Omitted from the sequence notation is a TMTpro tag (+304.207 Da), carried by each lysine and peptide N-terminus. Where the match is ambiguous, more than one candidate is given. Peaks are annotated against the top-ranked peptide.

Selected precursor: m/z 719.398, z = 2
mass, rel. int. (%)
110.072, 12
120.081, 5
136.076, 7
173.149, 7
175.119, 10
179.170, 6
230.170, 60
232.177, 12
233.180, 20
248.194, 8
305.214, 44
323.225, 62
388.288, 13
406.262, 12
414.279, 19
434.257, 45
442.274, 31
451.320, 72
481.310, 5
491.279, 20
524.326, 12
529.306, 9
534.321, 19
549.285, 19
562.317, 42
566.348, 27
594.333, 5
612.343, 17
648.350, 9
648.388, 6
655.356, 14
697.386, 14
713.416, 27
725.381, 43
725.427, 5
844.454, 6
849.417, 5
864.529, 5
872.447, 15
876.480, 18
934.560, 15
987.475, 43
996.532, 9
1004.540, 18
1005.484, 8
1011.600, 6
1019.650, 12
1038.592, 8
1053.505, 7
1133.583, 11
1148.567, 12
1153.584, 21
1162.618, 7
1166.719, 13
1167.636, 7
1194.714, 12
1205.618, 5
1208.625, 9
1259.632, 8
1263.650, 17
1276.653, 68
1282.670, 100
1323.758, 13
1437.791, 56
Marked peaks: 451.320 is y1 +K | 566.348 is y2 +D | 713.416 is y3 +F | 876.480 is y4 +Y | 1004.540 is y6 +GA | 434.257 is b1 +E | 491.279 is b2 +G | 562.317 is b3 +A | 725.381 is b4 +Y | 872.447 is b5 +F | 987.475 is b6 +D | 406.262 is a1 | 534.321 is a3 | 697.386 is a4 | 844.454 is a5 | 1437.791 is prec | 120.081 is imm. F | 136.076 is imm. Y | 305.214 is whole tag
Sequences that fit: {"EGAYFDK": "99%"}
Modified residues: only the fixed ones
Molecular formula: C54[13C]14H102N10[15N]4O19
Monoisotopic mass: 1436.7797 Da
Share of listed intensity explained: 42%
Species: Homo sapiens
Measured neutral mass: 1436.781 Da

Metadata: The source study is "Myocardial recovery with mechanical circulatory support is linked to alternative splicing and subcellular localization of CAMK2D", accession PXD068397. Derived from Homo sapiens. Proteins were proteolysed with trypsin. Source instrument: Q Exactive HF-X. The software merged each recognised isotope cluster into one peak at charge 1.